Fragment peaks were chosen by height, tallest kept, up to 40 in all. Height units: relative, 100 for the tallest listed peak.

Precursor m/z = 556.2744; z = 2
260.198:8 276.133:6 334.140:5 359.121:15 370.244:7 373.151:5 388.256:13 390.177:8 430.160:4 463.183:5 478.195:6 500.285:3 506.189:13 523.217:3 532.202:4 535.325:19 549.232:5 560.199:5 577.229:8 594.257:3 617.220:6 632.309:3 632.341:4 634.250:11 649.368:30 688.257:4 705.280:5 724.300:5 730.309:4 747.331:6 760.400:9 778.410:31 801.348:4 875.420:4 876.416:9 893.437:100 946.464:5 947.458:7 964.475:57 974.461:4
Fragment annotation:
  260.198 y2
  276.133 internal FQ
  334.140 b3
  359.121 internal DEN
  370.244 y3-H2O
  388.256 y3
  390.177 internal NFQ
  430.160 internal ADEN
  463.183 b4
  506.189 internal DENF
  535.325 y4
  549.232 a5
  560.199 b5-NH3
  577.229 b5
  632.341 y5-NH3
  649.368 y5
  724.300 b6
  760.400 y6-H2O
  778.410 y6
  875.420 y7-H2O
  876.416 y7-NH3
  893.437 y7
  946.464 y8-H2O
  964.475 y8
Proposed peptide: FADENFQIK (tentative, 50%) / FADENFQLK (tentative, 50%)
Neutral mass: 1110.534 Da

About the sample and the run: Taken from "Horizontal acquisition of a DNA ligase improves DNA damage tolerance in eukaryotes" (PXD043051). Sample source (organism): Adineta vaga. Conditions of this sample: material: whole animal soluble protein extract. The peptides come from proteins digested with trypsin. Measurements were performed with timsTOF Pro as the instrument.